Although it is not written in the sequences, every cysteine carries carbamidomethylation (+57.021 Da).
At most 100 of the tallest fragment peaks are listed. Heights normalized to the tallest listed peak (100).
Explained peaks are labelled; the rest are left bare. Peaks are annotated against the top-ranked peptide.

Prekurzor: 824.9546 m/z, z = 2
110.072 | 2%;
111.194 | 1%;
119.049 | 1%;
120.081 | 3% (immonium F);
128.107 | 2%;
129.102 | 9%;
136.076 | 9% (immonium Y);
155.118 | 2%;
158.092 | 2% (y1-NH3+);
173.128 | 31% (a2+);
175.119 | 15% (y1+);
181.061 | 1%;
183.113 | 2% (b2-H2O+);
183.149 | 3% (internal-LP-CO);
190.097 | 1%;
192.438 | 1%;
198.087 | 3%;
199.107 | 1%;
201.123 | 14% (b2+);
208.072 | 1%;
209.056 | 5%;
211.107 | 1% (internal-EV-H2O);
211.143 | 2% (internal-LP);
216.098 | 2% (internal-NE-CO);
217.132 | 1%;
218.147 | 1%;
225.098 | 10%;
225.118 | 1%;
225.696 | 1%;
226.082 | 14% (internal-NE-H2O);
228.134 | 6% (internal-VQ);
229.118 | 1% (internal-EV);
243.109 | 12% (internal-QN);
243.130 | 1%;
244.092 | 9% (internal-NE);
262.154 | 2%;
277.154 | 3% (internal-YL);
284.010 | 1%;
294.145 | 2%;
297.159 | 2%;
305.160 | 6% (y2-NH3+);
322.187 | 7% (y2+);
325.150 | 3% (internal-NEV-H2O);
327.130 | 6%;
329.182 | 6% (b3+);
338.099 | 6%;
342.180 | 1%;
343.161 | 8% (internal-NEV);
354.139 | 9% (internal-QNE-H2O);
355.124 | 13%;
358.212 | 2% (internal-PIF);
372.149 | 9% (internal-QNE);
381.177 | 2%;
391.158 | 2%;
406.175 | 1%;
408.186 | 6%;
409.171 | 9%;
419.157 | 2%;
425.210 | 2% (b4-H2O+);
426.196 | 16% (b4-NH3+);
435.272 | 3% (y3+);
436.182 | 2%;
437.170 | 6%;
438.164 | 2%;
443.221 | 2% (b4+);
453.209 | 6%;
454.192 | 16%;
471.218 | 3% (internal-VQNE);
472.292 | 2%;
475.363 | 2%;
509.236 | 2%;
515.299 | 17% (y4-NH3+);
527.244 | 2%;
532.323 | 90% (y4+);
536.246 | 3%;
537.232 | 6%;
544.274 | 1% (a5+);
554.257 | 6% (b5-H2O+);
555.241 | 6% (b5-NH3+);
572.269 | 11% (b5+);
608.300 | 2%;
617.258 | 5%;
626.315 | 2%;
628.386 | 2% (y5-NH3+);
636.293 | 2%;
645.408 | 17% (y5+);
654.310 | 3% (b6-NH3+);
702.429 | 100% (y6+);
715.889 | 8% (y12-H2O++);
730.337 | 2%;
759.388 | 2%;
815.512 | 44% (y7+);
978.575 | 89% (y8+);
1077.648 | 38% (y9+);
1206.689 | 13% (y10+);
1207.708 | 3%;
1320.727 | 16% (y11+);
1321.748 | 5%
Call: TVQNEVYLGLPIFR (near certain, 99%)
Formula: C77H121N19O21; Protein: Splicing factor YJU2 (YJU2, Q9BW85); Position in protein: 62-75; Taxon: Homo sapiens; Neutral mass: 1647.895 Da

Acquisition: Organism of origin: Homo sapiens. Peptide fragmentation: HCD.